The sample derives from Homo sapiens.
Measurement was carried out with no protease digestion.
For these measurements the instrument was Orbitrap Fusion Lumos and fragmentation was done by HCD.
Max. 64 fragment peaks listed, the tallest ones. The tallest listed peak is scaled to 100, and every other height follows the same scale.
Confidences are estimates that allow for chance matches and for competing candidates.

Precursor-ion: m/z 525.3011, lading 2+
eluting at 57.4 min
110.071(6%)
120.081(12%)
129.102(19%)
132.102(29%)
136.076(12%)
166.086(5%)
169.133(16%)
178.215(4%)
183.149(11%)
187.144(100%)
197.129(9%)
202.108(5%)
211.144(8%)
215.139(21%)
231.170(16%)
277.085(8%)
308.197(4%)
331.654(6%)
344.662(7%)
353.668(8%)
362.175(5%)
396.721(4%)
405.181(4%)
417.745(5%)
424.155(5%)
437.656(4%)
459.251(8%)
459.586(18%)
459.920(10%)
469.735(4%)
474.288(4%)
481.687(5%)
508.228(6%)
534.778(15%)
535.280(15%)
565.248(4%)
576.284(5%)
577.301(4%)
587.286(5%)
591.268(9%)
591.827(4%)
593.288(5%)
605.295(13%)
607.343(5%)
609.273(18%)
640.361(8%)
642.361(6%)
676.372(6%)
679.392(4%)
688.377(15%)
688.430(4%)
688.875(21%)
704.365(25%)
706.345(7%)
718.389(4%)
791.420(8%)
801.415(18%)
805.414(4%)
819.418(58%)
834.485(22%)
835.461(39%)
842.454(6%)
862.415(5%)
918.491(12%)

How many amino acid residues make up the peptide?
Length: 9 residues.

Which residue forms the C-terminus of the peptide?
L/I = leucine or isoleucine.

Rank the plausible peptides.
TIM[Oxidation]EKSLVL (98%)

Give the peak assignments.
y1 at 132.102 | a2 at 187.144 | b2-18 at 197.129 | b2 at 215.139 | y2 at 231.170 | internal-M[Oxidation]E at 277.085 | b3 at 362.175 | internal-M[Oxidation]EK at 405.181 | y6 at 688.430 | b6 at 706.345 | b7-18 at 801.415 | y7 at 835.461 | b8 at 918.491